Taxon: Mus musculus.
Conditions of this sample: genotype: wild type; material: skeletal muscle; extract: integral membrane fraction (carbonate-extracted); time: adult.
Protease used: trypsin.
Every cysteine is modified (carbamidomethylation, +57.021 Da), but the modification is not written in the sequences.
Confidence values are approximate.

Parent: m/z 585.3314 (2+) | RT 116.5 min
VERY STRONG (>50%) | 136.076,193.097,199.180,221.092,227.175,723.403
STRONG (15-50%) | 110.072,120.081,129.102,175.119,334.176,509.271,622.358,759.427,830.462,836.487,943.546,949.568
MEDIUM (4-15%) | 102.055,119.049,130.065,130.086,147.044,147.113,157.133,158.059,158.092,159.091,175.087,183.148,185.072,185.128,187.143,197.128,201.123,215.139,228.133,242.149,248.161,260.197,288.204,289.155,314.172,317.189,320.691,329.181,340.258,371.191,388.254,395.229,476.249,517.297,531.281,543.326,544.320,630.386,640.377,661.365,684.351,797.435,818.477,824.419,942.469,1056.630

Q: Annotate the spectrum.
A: 147.113 -> y1 +K, 248.161 -> y2 +T, 395.229 -> y3 +F, 509.271 -> y4 +N, 622.358 -> y5 +L, 723.403 -> y6 +T, 836.487 -> y7 +L, 949.568 -> y8 +L, 221.092 -> b2 +GY, 334.176 -> b3 +L, 129.102 -> y1-H2O, 130.086 -> y1-NH3, 818.477 -> y7-H2O, 193.097 -> a2, 187.143 -> internal LT-CO, 197.128 -> internal LT-H2O, 215.139 -> internal LT, 228.133 -> internal LN, 329.181 -> internal TLN, 476.249 -> internal TLNF, 120.081 -> imm. F, 136.076 -> imm. Y

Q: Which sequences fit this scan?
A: GYLLTLNFTK
ID confidence: 0.99
Other contenders: n/a
Apparently also in the isolation window: ILLAELEQLK (2+), giving 227.175 -> b2, 260.197 -> y2, 340.258 -> b3, 388.254 -> y3, 517.297 -> y4, 630.386 -> y5, 759.427 -> y6, 830.462 -> y7, 943.546 -> y8, 1056.630 -> y9